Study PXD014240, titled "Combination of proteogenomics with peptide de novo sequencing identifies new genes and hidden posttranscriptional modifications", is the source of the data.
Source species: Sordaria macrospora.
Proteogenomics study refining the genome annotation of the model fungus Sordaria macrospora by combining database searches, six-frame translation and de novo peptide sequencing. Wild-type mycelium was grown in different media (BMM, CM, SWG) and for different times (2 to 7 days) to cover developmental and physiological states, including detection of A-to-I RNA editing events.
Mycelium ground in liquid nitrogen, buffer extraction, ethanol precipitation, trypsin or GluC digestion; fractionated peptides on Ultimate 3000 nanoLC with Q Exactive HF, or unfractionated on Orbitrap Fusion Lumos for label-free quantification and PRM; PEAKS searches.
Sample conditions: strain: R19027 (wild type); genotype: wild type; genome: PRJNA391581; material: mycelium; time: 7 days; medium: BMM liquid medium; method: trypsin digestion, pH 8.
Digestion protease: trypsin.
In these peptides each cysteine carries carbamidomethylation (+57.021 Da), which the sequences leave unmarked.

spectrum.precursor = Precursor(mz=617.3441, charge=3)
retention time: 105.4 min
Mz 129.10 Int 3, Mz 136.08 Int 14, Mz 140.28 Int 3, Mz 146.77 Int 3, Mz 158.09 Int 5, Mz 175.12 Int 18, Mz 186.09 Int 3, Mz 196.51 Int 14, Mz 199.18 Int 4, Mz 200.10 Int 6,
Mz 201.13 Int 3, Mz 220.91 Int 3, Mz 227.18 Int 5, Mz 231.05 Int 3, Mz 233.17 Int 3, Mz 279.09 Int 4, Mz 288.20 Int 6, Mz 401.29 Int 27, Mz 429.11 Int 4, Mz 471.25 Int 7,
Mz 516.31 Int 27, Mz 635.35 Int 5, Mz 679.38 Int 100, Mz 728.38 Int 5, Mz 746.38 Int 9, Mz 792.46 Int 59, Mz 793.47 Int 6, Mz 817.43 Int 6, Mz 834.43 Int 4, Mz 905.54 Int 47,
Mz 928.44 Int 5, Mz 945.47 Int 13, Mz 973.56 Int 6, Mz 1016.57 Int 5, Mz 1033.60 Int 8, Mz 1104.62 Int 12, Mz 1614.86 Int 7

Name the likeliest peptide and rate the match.
#1 IGVSNFQAQLLYDLLR (very strong, 99%)

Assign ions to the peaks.
y(5) = 679.38 | y(6) = 792.46 | y(7) = 905.54 | y(3) = 401.29 | y(4) = 516.31 | y(1) = 175.12 | immonium Y = 136.08 | b(9) = 945.47 | y(9) = 1104.62 | b(7) = 746.38 | y(8) = 1033.60 | b(5) = 471.25 | internal-QA = 200.10 | b(8) = 817.43 | y(2) = 288.20 | y(8)-NH3 = 1016.57 | b(7)-H2O = 728.38 | b(9)-NH3 = 928.44 | internal-LL = 227.18 | y(1)-NH3 = 158.09 | internal-YD = 279.09